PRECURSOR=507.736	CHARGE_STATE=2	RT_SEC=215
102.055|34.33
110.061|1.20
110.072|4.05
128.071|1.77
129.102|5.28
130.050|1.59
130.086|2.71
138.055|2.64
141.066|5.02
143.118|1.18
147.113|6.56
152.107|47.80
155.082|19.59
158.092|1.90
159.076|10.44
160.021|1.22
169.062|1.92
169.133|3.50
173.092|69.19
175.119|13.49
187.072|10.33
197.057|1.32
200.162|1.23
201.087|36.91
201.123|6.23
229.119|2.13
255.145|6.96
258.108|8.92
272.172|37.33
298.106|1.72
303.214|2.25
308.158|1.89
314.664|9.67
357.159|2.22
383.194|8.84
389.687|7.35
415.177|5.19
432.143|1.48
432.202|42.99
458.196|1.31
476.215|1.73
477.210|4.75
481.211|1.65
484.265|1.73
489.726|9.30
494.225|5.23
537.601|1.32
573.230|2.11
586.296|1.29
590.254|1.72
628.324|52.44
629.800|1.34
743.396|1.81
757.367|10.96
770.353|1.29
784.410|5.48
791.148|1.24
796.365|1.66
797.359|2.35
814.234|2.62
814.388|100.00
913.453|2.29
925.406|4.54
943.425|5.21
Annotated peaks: 175.119: y1 +R; 272.172: y2 +P; 432.202: y3 +C[+57.0215]; 628.324: y4 +K[+68.0262]; 314.664: y4^2; 757.367: y5 +E; 814.388: y6 +G; 943.425: y7 +E; 201.087: b2 +AE; 258.108: b3 +G; 158.092: y1-NH3; 255.145: y2-NH3; 415.177: y3-NH3; 797.359: y6-NH3; 173.092: a2; 159.076: int. EG-CO; 169.062: int. EG-H2O; 187.072: int. EG; 357.159: int. K[+68.0262]C[+57.0215]; 383.194: int. GEK[+68.0262]; 102.055: E immonium
Rank 1: AEGEK[+68.0262]C[+57.0215]PR, 0.99
Chemical formula: C41H67N13O15S
Calculated monoisotopic mass: 1013.4600 Da
Intensity explained: 72%
Cleavages seen: 7 of 7
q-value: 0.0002
From protein: Isoleucine--tRNA ligase (ileS, Q8XA49)
Protein positions: 896-903
Organism: Escherichia coli
Measured neutral mass: 1013.457 Da
Order not shown by the fragments: none

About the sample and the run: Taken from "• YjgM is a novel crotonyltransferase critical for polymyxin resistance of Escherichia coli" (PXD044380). The sample material stems from Escherichia coli. The sample: material: whole-cell protein; genotype: wild type; extract: crotonyl-lysine peptide enrichment. enzyme=trypsin. Recorded with HCD fragmentation (instrument: Q Exactive).